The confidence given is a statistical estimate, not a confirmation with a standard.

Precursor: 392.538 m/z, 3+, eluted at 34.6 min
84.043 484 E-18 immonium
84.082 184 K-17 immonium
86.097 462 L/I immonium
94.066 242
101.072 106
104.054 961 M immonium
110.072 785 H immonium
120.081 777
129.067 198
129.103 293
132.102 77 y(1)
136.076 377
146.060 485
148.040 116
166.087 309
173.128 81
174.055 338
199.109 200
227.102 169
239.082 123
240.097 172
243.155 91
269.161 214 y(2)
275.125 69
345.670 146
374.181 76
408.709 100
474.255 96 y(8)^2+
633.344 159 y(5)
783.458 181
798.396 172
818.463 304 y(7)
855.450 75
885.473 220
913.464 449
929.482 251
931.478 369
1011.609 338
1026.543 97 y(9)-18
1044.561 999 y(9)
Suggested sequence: MPEGKHNLHL
Reliability: 0.99
PTMs: none
Molecular formula: C51H82N16O14S
Intensity explained: 42%
Backbone bonds with an ion: 6 of 9
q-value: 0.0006
Protein match: Serine hydrolase BPHL (BPHL, Q86WA6)
Protein's organism: Homo sapiens
Order not fixed by the main ion series: G4-K5, H6-L8

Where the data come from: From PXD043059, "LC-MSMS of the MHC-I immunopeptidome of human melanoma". Species of origin: Homo sapiens. Sample details: extract: MHC class I immunoprecipitated peptides. No protease was added before measurement. Mass spectrometer: orbitrap.